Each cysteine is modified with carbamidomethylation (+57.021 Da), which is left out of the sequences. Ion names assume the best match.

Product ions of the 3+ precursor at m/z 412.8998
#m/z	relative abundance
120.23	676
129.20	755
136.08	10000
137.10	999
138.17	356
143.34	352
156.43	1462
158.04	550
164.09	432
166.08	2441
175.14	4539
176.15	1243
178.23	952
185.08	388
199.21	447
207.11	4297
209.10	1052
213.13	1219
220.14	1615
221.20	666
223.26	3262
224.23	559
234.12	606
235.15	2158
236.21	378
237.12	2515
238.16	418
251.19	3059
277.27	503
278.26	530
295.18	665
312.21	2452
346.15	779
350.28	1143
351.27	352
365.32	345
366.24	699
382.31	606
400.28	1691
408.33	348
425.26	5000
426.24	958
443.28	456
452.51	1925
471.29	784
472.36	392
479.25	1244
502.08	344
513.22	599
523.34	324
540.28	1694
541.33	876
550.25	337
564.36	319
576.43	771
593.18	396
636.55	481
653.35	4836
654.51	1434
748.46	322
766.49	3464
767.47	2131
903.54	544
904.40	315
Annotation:
| m/z | ion |
|---|---|
| 136.08 | imm(Y) |
| 175.14 | y1 |
| 207.11 | a2 |
| 235.15 | b2 |
| 295.18 | y2-NH3 |
| 312.21 | y2 |
| 425.26 | y3 |
| 426.24 | y3 isotope |
| 452.51 | y7 2+ |
| 471.29 | b4 |
| 540.28 | y4 |
| 653.35 | y5 |
| 654.51 | y5 isotope |
| 748.46 | y6-H2O |
| 766.49 | y6 |
| 767.47 | y6 isotope |
| 903.54 | y7 |
| 904.40 | y7 isotope |
Sequence: AYVHLIDLHR
ID confidence: 0.99
Other candidates: nothing close
Modifications: none
Theoretical neutral mass: 1235.6775 Da
Bond coverage: 8 of 9
Protein match: Siderophore binding protein (MSMEG_5191, A0R2Q0)
Location: 161-170
Protein's organism: Mycolicibacterium smegmatis
Precursor neutral mass: 1235.678 Da

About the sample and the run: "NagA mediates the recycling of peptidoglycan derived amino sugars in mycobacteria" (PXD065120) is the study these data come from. The sample analysed here came from Mycolicibacterium smegmatis. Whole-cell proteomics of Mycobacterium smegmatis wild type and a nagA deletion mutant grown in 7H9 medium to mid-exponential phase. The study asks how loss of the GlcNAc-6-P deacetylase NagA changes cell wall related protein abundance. Sample conditions: material: whole cells; medium: Middlebrook 7H9; time: mid-exponential phase (OD600 0.8); genotype: wild type. Peptides were generated by digestion with trypsin. MS used: Orbitrap Fusion. Fragment tolerance: 0.5 m/z.